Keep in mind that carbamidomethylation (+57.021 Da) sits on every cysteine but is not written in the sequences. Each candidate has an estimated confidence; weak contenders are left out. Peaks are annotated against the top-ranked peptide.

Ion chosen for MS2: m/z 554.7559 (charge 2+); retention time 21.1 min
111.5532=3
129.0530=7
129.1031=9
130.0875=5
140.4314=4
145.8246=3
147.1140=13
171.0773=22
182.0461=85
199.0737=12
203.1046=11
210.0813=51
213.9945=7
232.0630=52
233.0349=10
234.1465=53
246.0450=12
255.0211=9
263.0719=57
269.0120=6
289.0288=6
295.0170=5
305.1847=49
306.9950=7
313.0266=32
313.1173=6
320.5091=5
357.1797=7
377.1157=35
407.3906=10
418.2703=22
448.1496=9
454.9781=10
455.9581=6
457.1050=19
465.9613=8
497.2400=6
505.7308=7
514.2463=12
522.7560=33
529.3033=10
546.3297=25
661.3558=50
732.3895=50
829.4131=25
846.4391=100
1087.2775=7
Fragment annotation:
* 846.4391 = y8
* 263.0719 = b2
* 234.1465 = y2
* 732.3895 = y7
* 661.3558 = y6
* 305.1847 = y3
* 377.1157 = b3
* 522.7560 = prec-CH4SO++
* 546.3297 = y5
* 829.4131 = y8-NH3
* 418.2703 = y4
* 147.1140 = y1
* 199.0737 = b2-CH4SO
* 529.3033 = y5-NH3
* 448.1496 = b4
* 129.1031 = y1-H2O
* 357.1797 = DQL internal
* 313.1173 = b3-CH4SO
* 497.2400 = y9++
* 130.0875 = y1-NH3
Candidate sequences:
  DM(ox)NADQLASK, very high, 99%
Precursor error: +9.6 ppm
Explained intensity: 58%
Bonds covered: 9 of 9
Protein's organism: Homo sapiens
Precursor neutral mass: 1107.497 Da
Residues whose order the peaks leave open: none

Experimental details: The origin of the sample is Homo sapiens. Note that fragmentation was by HCD.